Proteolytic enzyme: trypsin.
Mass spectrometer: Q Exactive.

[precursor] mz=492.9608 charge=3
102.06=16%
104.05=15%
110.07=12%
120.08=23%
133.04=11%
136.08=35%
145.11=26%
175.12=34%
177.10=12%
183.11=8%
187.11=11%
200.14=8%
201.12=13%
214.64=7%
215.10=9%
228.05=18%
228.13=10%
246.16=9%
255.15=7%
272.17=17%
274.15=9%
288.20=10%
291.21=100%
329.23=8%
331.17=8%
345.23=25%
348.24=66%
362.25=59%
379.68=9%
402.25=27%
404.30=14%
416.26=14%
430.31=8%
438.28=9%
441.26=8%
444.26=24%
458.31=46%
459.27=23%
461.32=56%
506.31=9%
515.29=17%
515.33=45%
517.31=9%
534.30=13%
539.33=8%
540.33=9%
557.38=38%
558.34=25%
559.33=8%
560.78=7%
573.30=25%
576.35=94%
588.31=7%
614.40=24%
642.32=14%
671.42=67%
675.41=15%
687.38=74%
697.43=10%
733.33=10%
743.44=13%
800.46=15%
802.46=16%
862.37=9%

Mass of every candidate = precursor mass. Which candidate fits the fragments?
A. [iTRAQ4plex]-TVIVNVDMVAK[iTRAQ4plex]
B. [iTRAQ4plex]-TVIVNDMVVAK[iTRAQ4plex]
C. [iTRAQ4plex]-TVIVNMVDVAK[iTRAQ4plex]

C, namely [iTRAQ4plex]-TVIVNMVDVAK[iTRAQ4plex].

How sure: 99%
Peak assignments:
- y1, 291.21
- y2, 362.25
- y3, 461.32
- y4, 576.35
- y5, 675.41
- b1, 246.16
- b2, 345.23
- b3, 458.31
- b4, 557.38
- b5, 671.42
- b6, 802.46
- y4-H2O, 558.34
- a3, 430.31
- int VD-CO, 187.11
- int VD, 215.10
- imm M, 104.05
- whole tag, 145.11